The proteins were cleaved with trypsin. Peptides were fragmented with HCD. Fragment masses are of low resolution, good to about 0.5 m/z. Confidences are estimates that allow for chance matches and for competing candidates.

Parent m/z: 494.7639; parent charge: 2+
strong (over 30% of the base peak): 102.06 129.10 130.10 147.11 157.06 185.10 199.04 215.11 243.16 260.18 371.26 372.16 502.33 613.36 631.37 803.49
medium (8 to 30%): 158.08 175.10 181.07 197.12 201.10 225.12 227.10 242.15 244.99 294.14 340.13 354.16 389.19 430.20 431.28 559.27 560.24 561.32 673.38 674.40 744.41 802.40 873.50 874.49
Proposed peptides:
* EDLELELK - 99%
Chemical formula: C43H73N9O17; Matched intensity: 44%; Bond coverage: 7 of 7; Order not shown by the fragments: none
Peak annotations: 102.06 = a1 | 129.10 = y1-H2O | 147.11 = y1 | 227.10 = b2-H2O | 242.15 = y2-H2O | 244.99 = b2 | 260.18 = y2 | 340.13 = b3-H2O | 371.26 = y3-H2O | 389.19 = y3 | 430.20 = y7++ | 502.33 = y4 | 631.37 = y5 | 744.41 = y6